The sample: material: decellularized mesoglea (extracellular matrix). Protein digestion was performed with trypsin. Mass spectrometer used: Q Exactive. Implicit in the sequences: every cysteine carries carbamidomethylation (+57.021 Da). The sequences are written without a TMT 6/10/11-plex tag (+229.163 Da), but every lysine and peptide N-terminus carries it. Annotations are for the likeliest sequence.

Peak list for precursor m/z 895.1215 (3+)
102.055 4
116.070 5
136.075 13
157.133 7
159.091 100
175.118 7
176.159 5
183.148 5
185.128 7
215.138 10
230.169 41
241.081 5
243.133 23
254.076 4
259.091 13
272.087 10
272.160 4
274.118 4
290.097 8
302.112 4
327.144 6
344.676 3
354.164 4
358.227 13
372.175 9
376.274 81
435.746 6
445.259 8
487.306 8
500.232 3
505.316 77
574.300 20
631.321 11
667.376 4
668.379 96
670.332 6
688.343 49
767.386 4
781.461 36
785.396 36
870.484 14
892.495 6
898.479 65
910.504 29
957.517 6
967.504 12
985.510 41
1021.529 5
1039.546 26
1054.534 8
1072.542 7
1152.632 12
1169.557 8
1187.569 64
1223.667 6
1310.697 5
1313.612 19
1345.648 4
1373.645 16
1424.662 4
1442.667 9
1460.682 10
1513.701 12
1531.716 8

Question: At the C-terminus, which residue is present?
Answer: Lysine, symbol K.

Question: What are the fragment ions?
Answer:
- y1, 376.274
- y2, 505.316
- y3, 668.379
- y4, 781.461
- y5, 910.504
- y6, 1039.546
- y7, 1152.632
- y8, 1223.667
- y9, 1310.697
- b1, 358.227
- b2, 445.259
- b3, 574.300
- b4, 631.321
- b5, 688.343
- b6, 785.396
- b7, 898.479
- b8, 985.510
- b9, 1072.542
- b10, 1187.569
- b11, 1373.645
- b12, 1460.682
- b13, 1531.716
- y2-H2O, 487.306
- y5-H2O, 892.495
- y6-H2O, 1021.529
- b5-H2O, 670.332
- b6-H2O, 767.386
- b8-H2O, 967.504
- b9-H2O, 1054.534
- b10-H2O, 1169.557
- b12-H2O, 1442.667
- b13-H2O, 1513.701
- a7, 870.484
- a8, 957.517
- a11, 1345.648
- int. AL-CO, 157.133
- int. AL, 185.128
- int. LE-CO, 215.138
- int. EE-H2O, 241.081
- int. LE, 243.133
- int. EE, 259.091
- int. SSD-H2O, 272.087
- int. SAL, 272.160
- int. WS, 274.118
- int. SSD, 290.097
- int. DW, 302.112
- int. LEE-H2O, 354.164
- int. LEE, 372.175
- int. PLSSD, 500.232
- Imm-E, 102.055
- Imm-Y, 136.075
- Imm-W, 159.091
- intact tag, 230.169

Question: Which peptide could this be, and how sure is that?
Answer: QSEGGPLSSDWSALEELYEK
Probability correct: 0.99

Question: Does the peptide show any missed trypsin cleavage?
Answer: It has none.